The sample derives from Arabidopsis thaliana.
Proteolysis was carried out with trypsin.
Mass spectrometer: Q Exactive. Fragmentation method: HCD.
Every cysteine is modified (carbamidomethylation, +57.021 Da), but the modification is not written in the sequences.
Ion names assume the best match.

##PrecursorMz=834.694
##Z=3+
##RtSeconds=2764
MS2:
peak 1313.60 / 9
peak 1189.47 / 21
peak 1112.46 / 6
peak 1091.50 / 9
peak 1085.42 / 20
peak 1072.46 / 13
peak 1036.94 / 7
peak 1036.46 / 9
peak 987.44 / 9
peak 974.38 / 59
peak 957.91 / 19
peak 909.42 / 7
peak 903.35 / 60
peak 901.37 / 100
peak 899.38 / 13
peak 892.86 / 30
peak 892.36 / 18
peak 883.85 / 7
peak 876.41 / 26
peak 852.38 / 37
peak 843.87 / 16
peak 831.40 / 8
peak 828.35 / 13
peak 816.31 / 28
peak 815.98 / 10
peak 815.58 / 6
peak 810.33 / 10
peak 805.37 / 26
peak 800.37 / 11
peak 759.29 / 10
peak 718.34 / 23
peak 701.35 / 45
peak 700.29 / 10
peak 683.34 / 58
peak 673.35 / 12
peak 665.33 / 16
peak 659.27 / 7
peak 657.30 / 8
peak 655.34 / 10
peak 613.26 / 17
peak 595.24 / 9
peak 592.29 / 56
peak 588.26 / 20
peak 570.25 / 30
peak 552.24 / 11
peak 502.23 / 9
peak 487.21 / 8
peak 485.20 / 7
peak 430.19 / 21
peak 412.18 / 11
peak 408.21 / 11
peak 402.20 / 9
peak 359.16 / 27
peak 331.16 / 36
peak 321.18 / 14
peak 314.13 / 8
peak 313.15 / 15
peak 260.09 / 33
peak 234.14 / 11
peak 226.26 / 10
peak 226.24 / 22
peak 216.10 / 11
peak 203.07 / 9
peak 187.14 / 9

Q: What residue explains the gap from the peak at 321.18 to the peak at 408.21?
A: Peak-to-peak difference 87.03; matches serine (S), residue mass 87.03.

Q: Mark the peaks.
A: 234.14 y2 +SK, 321.18 y3 +S, 408.21 y4 +S, 592.29 y6 +PS, 759.29 y7 +S(+79.97), 816.31 y8 +G, 903.35 y9 +S, 974.38 y10 +A, 1189.47 y12 +SQ, 595.24 y12^2+, 659.27 y13^2+ +Q, 901.37 y18^2+, 957.91 y19^2+ +L, 1036.94 y21^2+ +GT, 1072.46 y22^2+ +A, 203.07 b2 +SD, 260.09 b3 +G, 359.16 b4 +V, 430.19 b5 +A, 487.21 b6 +G, 588.26 b7 +T, 701.35 b8 +L, 1313.60 b14, 331.16 y7-H3PO4^2+, 718.34 y8-H3PO4, 805.37 y9-H3PO4, 876.41 y10-H3PO4, 1085.42 y11-NH3, 1091.50 y12-H3PO4, 852.38 y18-H3PO4^2+, 892.36 y18-H2O^2+, 892.86 y18-NH3^2+, 412.18 b5-H2O, 570.25 b7-H2O, 683.34 b8-H2O, 402.20 a5, 673.35 a8, 216.10 internal QS, 314.13 internal PTD, 485.20 internal PTDGN, 613.26 internal PTDGNQ

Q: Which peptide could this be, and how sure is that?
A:
- SDGVAGTLPTDGNQSQASGS(+79.97)PSSSSK (almost certain, 99%)